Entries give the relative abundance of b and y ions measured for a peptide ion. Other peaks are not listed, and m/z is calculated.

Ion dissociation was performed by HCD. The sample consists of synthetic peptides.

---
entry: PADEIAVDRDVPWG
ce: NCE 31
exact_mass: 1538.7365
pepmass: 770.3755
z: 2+
moz: [169.10, 262.12, 359.17, 413.17, 472.24, 526.25, 541.76, 591.29, 597.29, 639.82, 729.37, 844.39, 943.46, 1014.50, 1082.51, 1127.58, 1181.58, 1371.65, 1442.69]
h: [0.200, 0.200, 0.930, 0.640, 0.070, 0.180, 0.130, 0.110, 0.150, 0.180, 0.170, 0.280, 0.250, 1.000, 0.440, 0.260, 0.710, 0.200, 0.210]
label: ["b2", "y2", "y3", "b4", "y8^2", "b5", "b10^2", "b11^2", "b6", "b12^2", "y6", "y7", "y8", "y9", "b10", "y10", "b11", "y12", "y13"]

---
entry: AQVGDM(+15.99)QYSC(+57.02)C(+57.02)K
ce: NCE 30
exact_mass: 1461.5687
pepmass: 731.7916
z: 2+
moz: [147.11, 200.10, 299.17, 307.14, 467.17, 471.22, 496.69, 554.21, 582.71, 618.26, 632.24, 717.27, 845.33, 992.36, 1107.39, 1164.41, 1263.48]
h: [0.040, 1.000, 0.100, 0.130, 0.170, 0.020, 0.040, 0.410, 0.030, 0.020, 0.300, 0.220, 0.120, 0.130, 0.100, 0.630, 0.400]
label: ["y1", "b2", "b3", "y2", "y3", "b5", "y7^2", "y4", "y9^2", "b6", "y10^2", "y5", "y6", "y7", "y8", "y9", "y10"]

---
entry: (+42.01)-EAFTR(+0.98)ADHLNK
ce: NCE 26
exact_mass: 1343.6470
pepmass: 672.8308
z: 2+
moz: [147.11, 243.10, 261.16, 374.24, 390.17, 478.25, 491.21, 511.30, 551.79, 587.30, 626.33, 697.36, 854.45, 955.50, 971.42, 1084.51, 1102.56, 1173.60, 1198.55]
h: [0.410, 0.860, 0.440, 0.110, 0.510, 0.300, 0.470, 0.310, 0.570, 0.930, 0.350, 1.000, 0.280, 0.670, 0.090, 0.110, 0.070, 0.070, 0.110]
label: ["y1", "b2", "y2", "y3", "b3", "y8^2", "b4", "y4", "y9^2", "y10^2", "y5", "y6", "y7", "y8", "b8", "b9", "y9", "y10", "b10"]

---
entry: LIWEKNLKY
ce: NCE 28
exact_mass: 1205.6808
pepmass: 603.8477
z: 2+
moz: [182.08, 227.18, 310.18, 413.25, 490.76, 513.31, 537.30, 542.30, 547.31, 665.40, 670.39, 784.44, 794.44, 897.52, 980.52, 1025.61, 1093.60]
h: [0.120, 0.470, 0.160, 0.070, 0.970, 0.070, 0.100, 0.060, 0.290, 0.200, 0.020, 0.090, 0.240, 0.160, 1.000, 0.020, 0.050]
label: ["y1", "b2", "y2", "b3", "y7^2", "b8^2", "y4", "b4", "y8^2", "y5", "b5", "b6", "y6", "b7", "y7", "b8", "y8"]

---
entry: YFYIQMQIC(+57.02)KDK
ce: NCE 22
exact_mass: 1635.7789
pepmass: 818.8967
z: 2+
moz: [311.14, 474.20, 663.83, 1050.51]
h: [0.500, 0.500, 1.000, 1.000]
label: ["b2", "b3", "y10^2", "y8"]

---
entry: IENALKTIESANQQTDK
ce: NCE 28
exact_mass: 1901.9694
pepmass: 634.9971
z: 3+
moz: [147.11, 243.13, 262.14, 363.19, 367.18, 385.72, 402.70, 442.27, 446.21, 491.25, 510.73, 541.30, 550.30, 619.30, 669.39, 681.85, 733.35, 770.44, 773.91, 804.38, 830.93, 878.94, 883.52, 891.42, 895.45, 1012.57, 1020.46, 1133.54, 1170.64, 1234.59]
h: [0.130, 1.000, 0.110, 0.180, 0.030, 0.020, 0.020, 0.020, 0.020, 0.170, 0.030, 0.020, 0.020, 0.130, 0.080, 0.020, 0.420, 0.240, 0.040, 0.290, 0.300, 0.020, 0.050, 0.670, 0.140, 0.030, 0.640, 0.200, 0.040, 0.310]
label: ["y1", "b2", "y2", "y3", "y6^2", "b7^2", "y7^2", "b8^2", "y8^2", "y4", "y9^2", "b5", "b10^2", "y5", "b6", "y12^2", "y6", "b7", "y14^2", "y7", "y15^2", "b16^2", "b8", "y8", "y16^2", "b9", "y9", "y10", "b11", "y11"]

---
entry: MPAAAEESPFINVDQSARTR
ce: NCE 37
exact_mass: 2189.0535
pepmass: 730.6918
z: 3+
moz: [175.12, 229.10, 276.17, 300.14, 359.70, 371.17, 523.77, 580.31, 590.34, 653.85, 702.37, 718.40, 745.89, 810.41, 833.42, 874.93, 910.45, 945.97, 981.49, 1030.01, 1046.53]
h: [0.320, 0.200, 0.110, 0.630, 0.260, 0.140, 0.090, 0.150, 0.100, 0.070, 0.970, 0.580, 0.790, 0.610, 0.150, 0.490, 0.910, 0.930, 1.000, 0.280, 0.100]
label: ["y1", "b2", "y2", "b3", "y6^2", "b4", "y9^2", "y10^2", "y5", "y11^2", "y12^2", "y6", "y13^2", "y14^2", "y7", "y15^2", "y16^2", "y17^2", "y18^2", "y19^2", "y9"]

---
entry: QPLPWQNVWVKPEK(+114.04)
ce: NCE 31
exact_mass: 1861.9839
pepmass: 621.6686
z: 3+
moz: [226.12, 261.16, 339.20, 357.71, 390.20, 436.26, 450.75, 487.25, 500.28, 615.35, 622.33, 714.41, 750.39, 762.90, 801.92, 819.44, 864.44, 900.49, 963.50, 999.56, 1113.61, 1241.66]
h: [0.040, 0.180, 0.090, 0.020, 0.020, 0.030, 0.110, 1.000, 0.020, 0.470, 0.140, 0.590, 0.170, 0.310, 0.020, 0.050, 0.300, 0.890, 0.150, 0.110, 0.120, 0.030]
label: ["b2", "y1", "b3", "y5^2", "y2", "b4", "y6^2", "y3", "y7^2", "y4", "b5", "y5", "b6", "y11^2", "b13^2", "y12^2", "b7", "y6", "b8", "y7", "y8", "y9"]

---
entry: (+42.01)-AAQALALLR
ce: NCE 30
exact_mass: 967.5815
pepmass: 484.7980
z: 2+
moz: [175.12, 185.09, 288.20, 293.21, 313.15, 384.19, 392.76, 401.29, 428.27, 472.32, 497.27, 568.31, 585.41, 656.45, 681.39, 784.50, 855.54]
h: [0.120, 0.260, 0.160, 0.020, 0.350, 0.470, 0.070, 0.230, 0.060, 0.560, 0.110, 0.090, 0.670, 1.000, 0.020, 0.170, 0.030]
label: ["y1", "b2", "y2", "y5^2", "b3", "b4", "y7^2", "y3", "y8^2", "y4", "b5", "b6", "y5", "y6", "b7", "y7", "y8"]

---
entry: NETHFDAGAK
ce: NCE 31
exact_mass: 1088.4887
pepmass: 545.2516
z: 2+
moz: [147.11, 218.15, 244.09, 275.17, 345.14, 346.21, 373.19, 423.71, 461.24, 482.20, 488.23, 608.30, 629.27, 744.29, 745.36, 815.33, 846.41, 872.35, 943.39, 975.45]
h: [0.500, 0.160, 0.630, 0.160, 0.130, 1.000, 0.520, 0.820, 0.370, 0.150, 0.160, 0.970, 0.140, 0.320, 0.820, 0.060, 0.850, 0.180, 0.160, 0.040]
label: ["y1", "y2", "b2", "y3", "b3", "y4", "y7^2", "y8^2", "y5", "b4", "y9^2", "y6", "b5", "b6", "y7", "b7", "y8", "b8", "b9", "y9"]

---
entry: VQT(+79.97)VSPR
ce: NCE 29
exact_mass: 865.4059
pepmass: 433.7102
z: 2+
moz: [175.12, 228.13, 272.17, 359.20, 458.27, 639.29]
h: [0.400, 0.360, 0.450, 1.000, 0.580, 0.150]
label: ["y1", "b2", "y2", "y3", "y4", "y5"]

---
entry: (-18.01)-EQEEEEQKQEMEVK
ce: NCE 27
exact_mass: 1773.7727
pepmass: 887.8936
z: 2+
moz: [147.11, 240.10, 246.18, 369.14, 375.22, 498.18, 506.26, 574.78, 627.23, 639.31, 700.79, 703.83, 756.27, 763.37, 768.35, 891.46, 1019.52, 1140.48, 1148.56, 1269.52, 1277.60, 1406.65, 1529.61, 1628.67]
h: [0.650, 0.420, 1.000, 0.520, 0.310, 0.540, 0.500, 0.120, 0.380, 0.430, 0.090, 0.380, 0.240, 0.570, 0.270, 0.590, 0.390, 0.200, 0.470, 0.390, 0.300, 0.120, 0.400, 0.120]
label: ["y1", "b2", "y2", "b3", "y3", "b4", "y4", "y9^2", "b5", "y10^2", "b11^2", "y11^2", "b6", "y6", "y12^2", "y7", "y8", "b9", "y9", "b10", "y10", "y11", "b12", "b13"]

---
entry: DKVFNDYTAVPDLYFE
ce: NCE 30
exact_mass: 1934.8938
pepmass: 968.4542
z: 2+
moz: [148.06, 244.13, 295.13, 343.20, 458.19, 527.75, 604.31, 683.32, 719.34, 739.86, 783.36, 882.42, 983.45, 1054.48, 1153.55, 1478.72, 1641.78]
h: [0.150, 0.130, 1.000, 0.280, 0.160, 0.030, 0.040, 0.070, 0.120, 0.040, 0.820, 0.200, 0.060, 0.240, 0.780, 0.130, 0.050]
label: ["y1", "b2", "y2", "b3", "y3", "b9^2", "b5", "b12^2", "b6", "b13^2", "y6", "y7", "b8", "b9", "b10", "b13", "b14"]

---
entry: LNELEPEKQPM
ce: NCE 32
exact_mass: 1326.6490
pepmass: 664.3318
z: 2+
moz: [150.06, 228.13, 247.11, 357.18, 375.17, 470.26, 503.26, 599.30, 729.36, 858.40, 971.49, 1081.55, 1100.53]
h: [0.060, 0.400, 1.000, 0.560, 0.060, 0.100, 0.060, 0.070, 0.470, 0.070, 0.060, 0.310, 0.040]
label: ["y1", "b2", "y2", "b3", "y3", "b4", "y4", "b5", "y6", "y7", "y8", "b9", "y9"]